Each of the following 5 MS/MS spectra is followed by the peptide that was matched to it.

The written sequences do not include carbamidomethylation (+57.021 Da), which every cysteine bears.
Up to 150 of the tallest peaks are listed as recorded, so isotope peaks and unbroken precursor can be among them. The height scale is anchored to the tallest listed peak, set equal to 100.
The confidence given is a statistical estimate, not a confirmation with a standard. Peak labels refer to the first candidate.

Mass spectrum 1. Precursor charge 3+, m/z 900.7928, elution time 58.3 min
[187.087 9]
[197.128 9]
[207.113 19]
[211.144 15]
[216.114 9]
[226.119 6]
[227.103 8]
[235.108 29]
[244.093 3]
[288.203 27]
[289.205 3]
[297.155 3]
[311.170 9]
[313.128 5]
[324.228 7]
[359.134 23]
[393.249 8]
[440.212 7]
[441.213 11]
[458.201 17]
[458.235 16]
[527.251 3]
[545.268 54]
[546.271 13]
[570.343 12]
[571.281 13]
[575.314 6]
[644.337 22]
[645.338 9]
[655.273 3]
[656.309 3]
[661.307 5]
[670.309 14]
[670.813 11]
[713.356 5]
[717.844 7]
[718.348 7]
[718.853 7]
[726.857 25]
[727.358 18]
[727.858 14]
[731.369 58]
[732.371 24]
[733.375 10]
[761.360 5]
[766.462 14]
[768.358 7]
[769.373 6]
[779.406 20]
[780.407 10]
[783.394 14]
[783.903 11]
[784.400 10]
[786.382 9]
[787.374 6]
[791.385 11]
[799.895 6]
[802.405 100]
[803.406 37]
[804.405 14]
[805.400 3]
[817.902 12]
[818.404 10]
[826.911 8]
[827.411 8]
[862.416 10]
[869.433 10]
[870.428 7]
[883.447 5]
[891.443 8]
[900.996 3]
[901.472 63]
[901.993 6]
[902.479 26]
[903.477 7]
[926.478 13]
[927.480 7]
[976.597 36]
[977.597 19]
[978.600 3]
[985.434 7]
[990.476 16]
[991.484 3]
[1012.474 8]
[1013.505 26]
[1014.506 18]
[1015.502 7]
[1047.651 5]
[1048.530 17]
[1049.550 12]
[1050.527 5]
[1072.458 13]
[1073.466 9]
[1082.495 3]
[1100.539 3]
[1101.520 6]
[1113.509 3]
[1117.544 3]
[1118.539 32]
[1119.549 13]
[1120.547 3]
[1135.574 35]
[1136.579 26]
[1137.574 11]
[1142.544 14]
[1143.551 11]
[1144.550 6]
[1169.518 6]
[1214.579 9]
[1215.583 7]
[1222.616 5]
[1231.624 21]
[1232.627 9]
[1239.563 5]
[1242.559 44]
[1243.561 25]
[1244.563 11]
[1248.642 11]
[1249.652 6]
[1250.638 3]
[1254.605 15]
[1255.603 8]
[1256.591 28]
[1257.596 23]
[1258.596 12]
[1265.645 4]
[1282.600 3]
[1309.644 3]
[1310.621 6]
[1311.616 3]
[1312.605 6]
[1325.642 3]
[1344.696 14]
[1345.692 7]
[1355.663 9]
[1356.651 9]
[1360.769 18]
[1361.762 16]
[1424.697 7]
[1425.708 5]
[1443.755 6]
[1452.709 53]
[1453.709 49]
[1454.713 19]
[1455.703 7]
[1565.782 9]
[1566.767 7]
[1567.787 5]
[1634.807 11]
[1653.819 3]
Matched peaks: SF-CO internal 207.113; PL internal 211.144; PE internal 227.103; SF internal 235.108; GGE internal 244.093; b4-H2O 297.155; PLL internal 324.228; y4-NH3 441.213; y4 458.235; y5-H2O 527.251; y5 545.268; y5+i 546.271; y6 644.337; y6+i 645.338; b13-H2O²⁺ 661.307; b13²⁺ 670.309; b13²⁺+i 670.813; y7-H2O 713.356; b14-H2O²⁺ 717.844; b14-NH3²⁺ 718.348; b14-NH3²⁺+i 718.853; b14²⁺ 726.857; b14²⁺+i 727.358; b14²⁺+2i 727.858; y7 731.369; y7+i 732.371; y7+2i 733.375; b8-H2O 768.358; b15²⁺ 783.394; b8 786.382; y8 802.405; y8+i 803.406; y8+2i 804.405; b16-H2O²⁺ 817.902; b16-H2O²⁺+i 818.404; b16²⁺ 826.911; b16²⁺+i 827.411; b17-H2O²⁺ 891.443; b10 1012.474; y10 1048.530; b11 1113.509; y11-NH3 1118.539; y11-NH3+i 1119.549; y11-NH3+2i 1120.547; y11 1135.574; y11+i 1136.579; y11+2i 1137.574; y12-NH3 1231.624; y12-NH3+i 1232.627; b12 1242.559; b12+i 1243.561; b12+2i 1244.563; y12 1248.642; y12+i 1249.652; b25-H2O²⁺ 1254.605; a14 1424.697; a14+i 1425.708; b14 1452.709; b14+i 1453.709; b14+2i 1454.713; b15 1565.782; b16-H2O 1634.807
Sequences that fit: {"GLSGGEERPETEPLLSFVASVSPADR": "confident"}

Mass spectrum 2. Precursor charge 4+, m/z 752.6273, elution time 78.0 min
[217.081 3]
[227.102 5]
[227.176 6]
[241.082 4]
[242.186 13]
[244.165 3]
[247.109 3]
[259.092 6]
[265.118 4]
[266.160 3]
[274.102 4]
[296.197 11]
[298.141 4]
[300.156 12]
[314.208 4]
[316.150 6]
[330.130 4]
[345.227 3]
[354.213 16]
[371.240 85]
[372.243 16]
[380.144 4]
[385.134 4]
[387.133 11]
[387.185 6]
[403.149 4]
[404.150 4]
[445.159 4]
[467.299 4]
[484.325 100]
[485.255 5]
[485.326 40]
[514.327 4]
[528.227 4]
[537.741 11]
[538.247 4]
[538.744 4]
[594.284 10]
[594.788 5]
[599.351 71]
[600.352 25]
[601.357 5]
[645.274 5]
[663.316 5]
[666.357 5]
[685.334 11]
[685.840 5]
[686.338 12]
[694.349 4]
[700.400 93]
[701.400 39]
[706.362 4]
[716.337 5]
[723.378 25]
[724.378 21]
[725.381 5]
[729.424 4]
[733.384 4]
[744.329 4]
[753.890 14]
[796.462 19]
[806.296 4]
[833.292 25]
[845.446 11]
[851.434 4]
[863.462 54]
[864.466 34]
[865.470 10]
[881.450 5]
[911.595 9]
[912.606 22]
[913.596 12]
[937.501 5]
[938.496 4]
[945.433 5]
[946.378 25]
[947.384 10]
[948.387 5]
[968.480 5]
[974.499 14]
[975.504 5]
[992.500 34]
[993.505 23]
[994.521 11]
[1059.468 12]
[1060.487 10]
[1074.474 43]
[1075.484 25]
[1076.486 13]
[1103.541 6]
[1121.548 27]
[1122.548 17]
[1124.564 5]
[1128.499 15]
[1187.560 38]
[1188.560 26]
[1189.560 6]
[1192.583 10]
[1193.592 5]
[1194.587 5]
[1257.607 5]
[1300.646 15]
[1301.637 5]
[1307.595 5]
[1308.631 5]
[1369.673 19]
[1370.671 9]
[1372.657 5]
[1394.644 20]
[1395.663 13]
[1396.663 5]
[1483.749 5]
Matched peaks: TD internal 217.081; PE internal 227.102; LL internal 227.176; EE-H2O internal 241.082; b2 242.186; YT-H2O internal 247.109; EE internal 259.092; YT internal 265.118; SDA internal 274.102; LLS-H2O internal 296.197; LSD-H2O internal 298.141; LLS internal 314.208; LSD internal 316.150; AEE internal 330.130; y3-NH3 354.213; y3 371.240; y3+i 372.243; YTD internal 380.144; PEC internal 387.133; LSDA internal 387.185; DAEE internal 445.159; y4-NH3 467.299; y4 484.325; y4+i 485.326; b9²⁺ 537.741; b9²⁺+i 538.247; b9²⁺+2i 538.744; b10²⁺ 594.284; b10²⁺+i 594.788; y5 599.351; y5+i 600.352; y5+2i 601.357; b12-H2O²⁺ 685.334; b12-H2O²⁺+i 685.840; y6 700.400; y6+i 701.400; y7-H2O 845.446; y7 863.462; y7+i 864.466; y7+2i 865.470; b8 945.433; y8-H2O 974.499; y8-H2O+i 975.504; y8 992.500; y8+i 993.505; b9 1074.474; b9+i 1075.484; b9+2i 1076.486; y9-H2O 1103.541; y9 1121.548; y9+i 1122.548; b10 1187.560; b10+i 1188.560; b10+2i 1189.560; y10 1192.583; y10+i 1193.592; y10+2i 1194.587; b11 1300.646; b12-H2O 1369.673; b12-H2O+i 1370.671; y12 1394.644
Sequences that fit: {"LKPECSTEELLSILSDAEEYTDLPVR": "confident"}

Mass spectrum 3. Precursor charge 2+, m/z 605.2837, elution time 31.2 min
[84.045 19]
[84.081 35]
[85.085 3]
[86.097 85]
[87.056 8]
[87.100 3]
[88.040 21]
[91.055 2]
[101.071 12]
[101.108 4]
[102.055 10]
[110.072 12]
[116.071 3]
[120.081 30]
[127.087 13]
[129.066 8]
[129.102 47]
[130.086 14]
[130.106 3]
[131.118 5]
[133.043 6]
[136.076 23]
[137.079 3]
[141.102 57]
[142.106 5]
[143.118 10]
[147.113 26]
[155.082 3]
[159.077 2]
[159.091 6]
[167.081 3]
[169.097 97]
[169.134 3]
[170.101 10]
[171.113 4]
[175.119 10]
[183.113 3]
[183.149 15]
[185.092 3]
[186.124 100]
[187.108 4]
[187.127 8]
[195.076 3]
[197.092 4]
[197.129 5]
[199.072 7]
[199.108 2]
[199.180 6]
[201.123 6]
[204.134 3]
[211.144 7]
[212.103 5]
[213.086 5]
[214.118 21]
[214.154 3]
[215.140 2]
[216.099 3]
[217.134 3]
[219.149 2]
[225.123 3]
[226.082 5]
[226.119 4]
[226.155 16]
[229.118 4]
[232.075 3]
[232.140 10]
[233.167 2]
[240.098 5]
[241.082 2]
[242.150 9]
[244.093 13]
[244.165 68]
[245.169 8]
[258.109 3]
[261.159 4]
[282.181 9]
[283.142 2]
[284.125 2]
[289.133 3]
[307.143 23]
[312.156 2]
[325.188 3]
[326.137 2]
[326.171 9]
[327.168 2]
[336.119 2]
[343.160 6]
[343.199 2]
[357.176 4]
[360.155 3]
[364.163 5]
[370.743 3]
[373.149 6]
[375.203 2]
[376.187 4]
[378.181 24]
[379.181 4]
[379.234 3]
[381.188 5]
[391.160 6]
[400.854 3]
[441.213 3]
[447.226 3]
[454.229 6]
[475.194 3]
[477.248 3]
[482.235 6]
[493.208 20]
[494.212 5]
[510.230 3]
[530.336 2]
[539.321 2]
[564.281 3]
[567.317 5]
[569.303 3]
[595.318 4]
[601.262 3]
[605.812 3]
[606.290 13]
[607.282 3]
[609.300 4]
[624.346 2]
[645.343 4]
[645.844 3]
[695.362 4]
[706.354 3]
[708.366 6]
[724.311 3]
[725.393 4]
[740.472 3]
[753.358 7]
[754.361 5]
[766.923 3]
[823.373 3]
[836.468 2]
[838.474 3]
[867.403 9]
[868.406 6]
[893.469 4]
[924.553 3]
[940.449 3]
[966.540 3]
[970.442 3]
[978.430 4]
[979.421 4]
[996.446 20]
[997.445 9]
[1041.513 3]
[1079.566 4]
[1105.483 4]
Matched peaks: immonium E-H2O 84.045; immonium K-NH3 84.081; immonium K-NH3+i 85.085; immonium L/I 86.097; a1 87.056; immonium L/I+i 87.100; immonium D 88.040; immonium K 101.108; immonium E 102.055; immonium F 120.081; y1-H2O 129.102; y1-NH3 130.086; y1-H2O+i 130.106; immonium C(cam) 133.043; y1 147.113; a2 186.124; a2+i 187.127; b2-NH3 197.092; b2 214.118; y2-H2O 289.133; y2 307.143; b3-NH3 326.137; b3 343.160; ENF-H2O internal 373.149; NFL internal 375.203; FLD internal 376.187; y3 378.181; y3+i 379.181; ENF internal 391.160; FLDA internal 447.226; y4-H2O 475.194; y4 493.208; y4+i 494.212; y6 753.358; y6+i 754.361; y7 867.403; y7+i 868.406; y8-H2O 978.430; y8-NH3 979.421; y8 996.446; y8+i 997.445
Sequences that fit: {"NVENFLDACK": "confident"}

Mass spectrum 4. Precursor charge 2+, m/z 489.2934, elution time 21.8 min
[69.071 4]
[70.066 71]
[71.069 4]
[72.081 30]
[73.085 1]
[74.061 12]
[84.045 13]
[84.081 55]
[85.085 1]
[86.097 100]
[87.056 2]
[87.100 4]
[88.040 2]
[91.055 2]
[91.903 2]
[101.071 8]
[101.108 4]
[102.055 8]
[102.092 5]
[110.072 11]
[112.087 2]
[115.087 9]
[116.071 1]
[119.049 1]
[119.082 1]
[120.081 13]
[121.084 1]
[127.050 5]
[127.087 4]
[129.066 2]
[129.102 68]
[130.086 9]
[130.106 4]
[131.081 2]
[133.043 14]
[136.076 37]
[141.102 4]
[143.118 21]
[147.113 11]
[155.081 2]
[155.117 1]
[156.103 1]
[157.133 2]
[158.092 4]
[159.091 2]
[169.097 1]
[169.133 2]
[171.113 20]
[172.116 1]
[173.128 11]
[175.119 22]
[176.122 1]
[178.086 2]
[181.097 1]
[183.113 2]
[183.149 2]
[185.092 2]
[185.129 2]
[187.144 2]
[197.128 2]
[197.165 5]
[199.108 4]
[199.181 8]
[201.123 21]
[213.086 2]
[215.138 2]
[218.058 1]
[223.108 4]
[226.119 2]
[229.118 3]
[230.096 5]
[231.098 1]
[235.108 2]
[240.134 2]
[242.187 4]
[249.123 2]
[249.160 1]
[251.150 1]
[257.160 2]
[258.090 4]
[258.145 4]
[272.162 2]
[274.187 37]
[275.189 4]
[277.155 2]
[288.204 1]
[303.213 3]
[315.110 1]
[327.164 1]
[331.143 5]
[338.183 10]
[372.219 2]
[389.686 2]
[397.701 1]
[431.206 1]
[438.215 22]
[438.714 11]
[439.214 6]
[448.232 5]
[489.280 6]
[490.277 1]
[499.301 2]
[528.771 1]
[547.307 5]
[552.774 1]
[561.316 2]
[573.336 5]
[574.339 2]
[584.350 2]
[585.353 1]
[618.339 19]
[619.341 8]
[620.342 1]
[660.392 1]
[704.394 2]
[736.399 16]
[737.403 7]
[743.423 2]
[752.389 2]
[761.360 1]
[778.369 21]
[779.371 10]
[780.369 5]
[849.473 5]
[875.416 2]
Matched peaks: immonium V 72.081; immonium V+i 73.085; immonium K-NH3 84.081; immonium K-NH3+i 85.085; immonium L/I 86.097; immonium L/I+i 87.100; immonium D 88.040; a1 101.108; immonium R-NH3 112.087; immonium Y 136.076; y1-NH3 158.092; y1 175.119; y1+i 176.122; b2 242.187; y2-NH3 257.160; y2 274.187; y2+i 275.189; y5 573.336; y5+i 574.339; b6 704.394; y6 736.399; y6+i 737.403; y7 849.473
Sequences that fit: {"KLYALDVR": "confident"}

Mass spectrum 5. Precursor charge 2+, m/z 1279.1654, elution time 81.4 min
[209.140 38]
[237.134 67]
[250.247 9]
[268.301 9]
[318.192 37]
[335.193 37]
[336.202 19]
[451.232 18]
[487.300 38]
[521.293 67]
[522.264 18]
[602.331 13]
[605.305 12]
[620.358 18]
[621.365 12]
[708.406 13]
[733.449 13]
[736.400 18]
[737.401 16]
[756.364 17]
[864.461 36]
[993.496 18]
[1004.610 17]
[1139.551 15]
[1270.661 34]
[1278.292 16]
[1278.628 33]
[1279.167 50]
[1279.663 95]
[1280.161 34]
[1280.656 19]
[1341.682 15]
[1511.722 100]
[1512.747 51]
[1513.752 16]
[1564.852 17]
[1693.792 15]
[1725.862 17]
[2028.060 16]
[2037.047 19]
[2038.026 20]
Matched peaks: a2 209.140; b2 237.134; b3-H2O 318.192; y3 335.193; b3 336.202; b4 451.232; y5 521.293; b5 522.264; b6-H2O 605.305; y6 620.358; y6+i 621.365; a7 708.406; y7 733.449; b7 736.400; b7+i 737.401; b8 864.461; b9 993.496; y10 1004.610; parent-NH3²⁺ 1270.661; parent²⁺ 1279.167; parent²⁺+i 1279.663; parent²⁺+2i 1280.161; parent²⁺+3i 1280.656; y15 1564.852; b16-H2O 1693.792; b19 2037.047
Sequences that fit: {"HVVDATLQEEACSLASLLVSVTSK": "confident"}

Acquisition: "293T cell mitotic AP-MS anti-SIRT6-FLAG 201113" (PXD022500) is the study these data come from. This sample is of Homo sapiens origin. Sample details: strain: HEK293T; material: cells; treatment: paclitaxel (mitotic arrest); time: mitosis; medium: DMEM with 10% fetal bovine serum; extract: anti-FLAG immunoprecipitation, in-gel digest. The proteins underwent trypsin digestion. Run on Q Exactive HF, fragmented with HCD.